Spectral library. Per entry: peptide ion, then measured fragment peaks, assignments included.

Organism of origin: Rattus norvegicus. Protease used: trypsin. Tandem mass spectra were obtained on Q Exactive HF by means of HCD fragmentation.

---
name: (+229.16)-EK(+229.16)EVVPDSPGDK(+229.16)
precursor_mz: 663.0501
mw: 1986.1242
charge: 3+
mz: [101.072, 110.072, 175.119, 213.087, 217.709, 230.171, 283.668, 300.120, 304.297, 323.195, 364.162, 376.275, 410.736, 423.260, 424.735, 429.267, 433.247, 435.200, 458.804, 467.263, 472.301, 472.801, 474.765, 479.759, 488.764, 508.330, 508.838, 514.798, 521.826, 522.329, 536.302, 536.800, 539.340, 545.307, 548.316, 566.327, 572.321, 580.828, 605.389, 628.369, 632.336, 640.388, 645.378, 656.716, 657.045, 671.890, 676.419, 679.411, 711.400, 732.411, 755.414, 777.465, 826.453, 847.439, 848.463, 890.557, 897.488, 906.505, 915.011, 915.505, 916.522, 944.481, 1010.583, 1043.656]
intensity: [857, 3475, 639, 921, 3089, 3336, 647, 1142, 677, 1768, 2063, 7273, 1282, 2446, 1893, 2427, 1651, 3125, 903, 596, 850, 4914, 628, 1340, 3747, 2050, 625, 926, 849, 10000, 671, 708, 2277, 1146, 1298, 1322, 868, 846, 962, 5626, 1285, 3612, 3897, 584, 1286, 961, 589, 646, 885, 4895, 3417, 2513, 3207, 1088, 1065, 1385, 5079, 593, 865, 1687, 1336, 5551, 1960, 2676]
annotation: [null, null, null, "internal-PD", null, "whole tag", null, "internal-PDS", null, "y4 2+", null, "y1", null, "b3 2+", null, null, null, null, null, null, null, "b4 2+", null, null, null, null, null, null, null, "b5 2+", null, null, null, null, "y3", null, null, null, null, "b7 2+", null, null, "y4", null, "precursor-H2O 3+", "b8 2+", null, null, "b9-H2O 2+", "y5", null, null, null, "y6", null, null, null, null, null, null, null, "y7", null, "b5"]
Probability: 0.99

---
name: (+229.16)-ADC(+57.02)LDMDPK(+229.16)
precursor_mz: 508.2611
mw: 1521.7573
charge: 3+
mz: [102.056, 104.053, 110.072, 116.017, 120.081, 133.043, 136.076, 175.119, 175.156, 176.160, 188.160, 217.461, 219.080, 230.170, 237.168, 247.076, 248.181, 301.245, 329.239, 343.254, 367.230, 376.276, 414.291, 416.235, 423.813, 430.288, 459.248, 473.248, 473.329, 475.343, 477.324, 481.330, 485.257, 489.358, 535.988, 543.377, 548.269, 563.304, 572.339, 574.349, 576.266, 576.391, 581.674, 638.399, 642.440, 647.897, 661.355, 675.428, 678.327, 683.414, 683.913, 689.350, 689.479, 713.448, 780.429, 788.544, 804.377, 808.424, 857.516, 858.561, 859.582, 860.580, 862.592, 1209.696]
intensity: [779, 1994, 8434, 751, 3222, 596, 1640, 666, 664, 672, 595, 1171, 777, 10000, 2715, 884, 1751, 1213, 1872, 875, 589, 8562, 595, 1356, 2636, 1214, 927, 996, 9624, 1757, 4701, 1304, 627, 690, 722, 730, 596, 1191, 1919, 923, 4120, 2893, 1179, 584, 1045, 1256, 2245, 743, 1557, 2179, 5988, 885, 2975, 595, 1032, 737, 4738, 2191, 636, 806, 2070, 3202, 2115, 748]
annotation: [null, "immonium M", null, null, null, "immonium C(cam)", null, null, null, null, null, null, null, "whole tag", "y2 2+", null, null, null, null, null, null, "y1", null, "b2", null, null, null, null, "y2", null, null, null, null, null, null, null, "a3", null, null, null, "b3", null, null, null, null, null, null, null, null, null, null, "b4", null, null, null, null, "b5", null, null, null, null, null, null, null]
Probability: 0.99

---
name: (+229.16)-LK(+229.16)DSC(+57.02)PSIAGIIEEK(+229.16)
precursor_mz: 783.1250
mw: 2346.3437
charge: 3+
mz: [110.072, 120.081, 136.076, 159.092, 175.119, 230.171, 248.181, 343.255, 376.276, 408.274, 489.360, 500.305, 505.320, 517.808, 531.280, 531.804, 548.834, 574.382, 580.331, 586.420, 609.853, 614.843, 623.848, 625.380, 634.363, 649.388, 657.392, 666.395, 667.407, 671.385, 679.883, 680.391, 694.334, 715.407, 715.909, 738.474, 744.420, 747.447, 750.432, 752.409, 777.122, 777.437, 786.963, 800.964, 801.463, 809.448, 837.470, 857.492, 858.008, 860.538, 880.461, 902.564, 915.496, 917.554, 922.018, 924.508, 972.546, 988.588, 1062.618, 1078.501, 1095.625, 1096.119, 1101.670, 1285.754]
intensity: [2377, 1134, 2143, 1566, 1418, 5708, 2061, 1093, 8183, 5231, 1589, 1375, 4323, 2038, 981, 3839, 2565, 1434, 784, 1037, 1406, 2264, 9144, 858, 6786, 1498, 1013, 3105, 1058, 2278, 762, 6435, 1238, 852, 7321, 4443, 10000, 8467, 757, 1815, 1117, 810, 1486, 4532, 5508, 838, 954, 1921, 902, 1556, 859, 1301, 774, 6644, 883, 1569, 772, 6019, 1204, 1542, 1989, 2999, 909, 1299]
annotation: [null, null, null, null, null, "whole tag", null, "b1", "y1", "b3 2+", null, null, "y2", null, null, "b5 2+", null, null, "b6 2+", null, null, "b7-H2O 2+", "b7 2+", null, "y3", null, null, null, null, "b8-H2O 2+", null, "b8 2+", null, null, "b9 2+", null, "b10 2+", "y4", null, null, "precursor-H2O 3+", null, null, "b11 2+", "b11 2+ iso1", null, null, null, null, "y5", null, "b4", null, "y6", "b13 2+", null, null, "y7", null, null, null, null, "y8", "y10"]
Probability: 0.99

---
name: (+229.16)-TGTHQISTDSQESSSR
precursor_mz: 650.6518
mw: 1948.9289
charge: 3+
mz: [101.072, 110.072, 120.381, 175.119, 197.130, 214.156, 217.074, 217.095, 217.115, 217.146, 226.013, 230.172, 242.149, 262.152, 266.125, 291.172, 291.665, 299.680, 304.306, 313.677, 322.190, 349.183, 359.029, 363.709, 377.706, 388.237, 411.739, 420.251, 434.249, 436.216, 461.293, 468.761, 471.279, 477.766, 489.288, 493.220, 510.277, 535.244, 565.260, 576.799, 577.290, 582.328, 585.804, 598.353, 625.344, 626.347, 630.298, 632.316, 638.642, 644.977, 652.307, 676.288, 693.320, 754.404, 780.353, 895.378, 996.424, 1047.428, 1065.450, 1066.440, 1083.458, 1196.539, 1307.575, 1324.585]
intensity: [3176, 2128, 231, 595, 305, 628, 706, 867, 335, 237, 259, 267, 236, 230, 285, 231, 358, 1425, 474, 2231, 3979, 324, 764, 1913, 10000, 277, 547, 1075, 1532, 1272, 328, 750, 294, 661, 2429, 276, 320, 1459, 707, 270, 266, 341, 457, 1170, 333, 5410, 239, 657, 327, 615, 228, 247, 417, 1017, 3064, 1990, 2430, 498, 622, 460, 7104, 2563, 279, 261]
annotation: ["immonium Q", "immonium H", null, "y1", null, "internal-QI-CO", null, null, null, null, null, "whole tag", "internal-QI", "y2", "internal-HQ", null, null, null, null, "b4 2+", null, "y3", null, null, "b5 2+", "b2", null, null, "b6 2+", "y4", "a3", "b7-H2O 2+", "b3-H2O", "b7 2+", "b3", null, null, null, "y5", "b9-H2O 2+", "b9-NH3 2+", null, "b9 2+", "a4", null, "b4", null, null, null, "precursor-NH3 3+", null, "y6-NH3", "y6", "b5", "y7", "y8", "y9", null, "y10-H2O", "y10-NH3", "y10", "y11", "y12-NH3", null]
Probability: 0.99

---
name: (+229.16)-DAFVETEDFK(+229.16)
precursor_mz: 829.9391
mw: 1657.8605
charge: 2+
mz: [110.072, 120.081, 136.076, 138.055, 173.150, 175.119, 204.086, 230.171, 248.181, 270.108, 327.132, 345.197, 359.214, 376.276, 388.242, 416.235, 447.314, 463.309, 523.345, 535.309, 547.256, 550.341, 563.303, 601.346, 638.372, 646.326, 657.454, 662.372, 663.427, 697.346, 728.495, 740.864, 767.417, 776.516, 781.411, 782.383, 791.405, 797.437, 801.481, 820.434, 820.932, 834.903, 868.461, 877.559, 892.465, 899.487, 900.033, 922.369, 947.941, 956.939, 985.447, 997.506, 1001.559, 1021.506, 1096.581, 1097.570, 1119.994, 1136.533, 1148.506, 1243.643, 1263.572, 1314.689, 1500.756, 1501.742]
intensity: [2553, 3816, 1387, 1636, 846, 1493, 1066, 10000, 2032, 1298, 1383, 4680, 1133, 8614, 876, 3168, 1440, 4204, 9360, 1352, 1171, 9063, 4383, 889, 2032, 2030, 3165, 3705, 6321, 3083, 1402, 1056, 1021, 1458, 937, 1037, 3665, 1498, 991, 899, 2957, 1224, 2325, 1438, 852, 1935, 1877, 2553, 935, 4619, 3517, 2565, 876, 1161, 1840, 1204, 1556, 5164, 1557, 1238, 1162, 1225, 1467, 3549]
annotation: [null, "immonium F", null, null, null, null, null, "whole tag", null, null, null, "b1", null, "y1", "a2", "b2", null, null, "y2", "a3", null, null, "b3", null, "y3", null, null, "b4", null, null, null, null, "y4", null, null, null, null, null, null, null, "precursor-H2O 2+", null, "y5", null, "b6", null, null, null, null, null, null, "y6", null, "b7", "y7", null, null, "b8", null, "y8", null, "y9", null, null]
Probability: 0.99

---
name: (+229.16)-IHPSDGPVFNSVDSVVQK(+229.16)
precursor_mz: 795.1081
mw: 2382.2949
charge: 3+
mz: [110.072, 120.081, 136.076, 175.119, 230.170, 235.119, 248.182, 253.129, 304.282, 331.140, 343.255, 376.276, 418.728, 467.254, 480.314, 486.322, 487.312, 502.790, 504.335, 510.787, 516.789, 576.322, 590.321, 601.331, 603.404, 647.344, 655.432, 673.350, 681.854, 690.860, 702.472, 708.401, 731.390, 740.402, 741.921, 759.430, 774.383, 779.429, 787.429, 789.522, 797.909, 823.904, 832.420, 836.451, 837.443, 841.423, 865.465, 881.956, 882.443, 892.018, 904.533, 964.512, 1003.602, 1004.591, 1005.575, 1032.571, 1090.637, 1114.142, 1114.602, 1179.643, 1180.626, 1204.677, 1205.662, 1351.734]
intensity: [1377, 1045, 859, 1528, 3158, 558, 1183, 737, 499, 499, 1416, 5709, 1991, 2726, 4913, 511, 773, 3942, 6862, 589, 5967, 780, 2183, 584, 10000, 2171, 503, 608, 3663, 2894, 1892, 537, 1231, 531, 1139, 530, 499, 2302, 770, 2843, 1819, 642, 1998, 1443, 536, 997, 567, 519, 709, 495, 5749, 534, 1618, 963, 561, 2018, 1090, 781, 638, 978, 725, 908, 521, 554]
annotation: ["immonium H", "immonium F", null, null, "whole tag", "internal-HP", null, null, null, null, "b1", "y1", "b6 2+", "b7 2+", "b2", "y2-H2O", "y2-NH3", null, "y2", null, "b8 2+", null, "b9 2+", null, "y3", "b10 2+", null, null, "b11-H2O 2+", "b11 2+", "y4", null, "b12-H2O 2+", "b12 2+", null, null, null, "b5", null, null, "b13 2+", null, "b14-H2O 2+", "b6", null, "b14 2+", null, "b15-H2O 2+", "b15-NH3 2+", null, "y6", null, "y7", null, null, "b8", "y8", null, null, "b9", null, "y9", null, "y10"]
Probability: 0.99